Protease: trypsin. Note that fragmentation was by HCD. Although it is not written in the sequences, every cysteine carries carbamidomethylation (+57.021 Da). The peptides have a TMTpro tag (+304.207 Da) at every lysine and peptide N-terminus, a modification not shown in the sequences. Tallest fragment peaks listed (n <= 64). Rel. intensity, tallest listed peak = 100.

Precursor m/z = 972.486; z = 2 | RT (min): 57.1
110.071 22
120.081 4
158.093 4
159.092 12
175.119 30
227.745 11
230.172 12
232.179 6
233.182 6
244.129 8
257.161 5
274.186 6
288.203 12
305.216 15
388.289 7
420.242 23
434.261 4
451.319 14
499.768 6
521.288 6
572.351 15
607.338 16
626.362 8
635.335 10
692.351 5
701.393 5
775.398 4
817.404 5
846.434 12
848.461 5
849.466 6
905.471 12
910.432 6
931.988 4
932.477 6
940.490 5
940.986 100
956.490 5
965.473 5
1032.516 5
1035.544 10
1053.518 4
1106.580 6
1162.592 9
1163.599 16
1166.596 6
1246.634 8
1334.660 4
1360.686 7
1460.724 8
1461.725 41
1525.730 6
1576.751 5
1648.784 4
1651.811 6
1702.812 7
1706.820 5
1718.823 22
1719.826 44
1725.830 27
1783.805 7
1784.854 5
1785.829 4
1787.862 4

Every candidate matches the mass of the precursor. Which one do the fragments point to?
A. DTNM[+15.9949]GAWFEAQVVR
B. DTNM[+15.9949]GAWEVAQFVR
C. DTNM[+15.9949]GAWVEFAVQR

Candidate A, DTNM[+15.9949]GAWFEAQVVR.

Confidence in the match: high, 99%
Explained peaks:
immonium F: 120.081
y1-NH3: 158.093
immonium W: 159.092
y1: 175.119
y2-NH3: 257.161
y2: 274.186
cleaved tag: 305.216
b1: 420.242
b2: 521.288
y5: 572.351
a3: 607.338
b3: 635.335
y6: 701.393
y7: 848.461
b6: 910.432
precursor-CH4SO^2: 940.490
y10: 1162.592
y13-CH4SO: 1460.724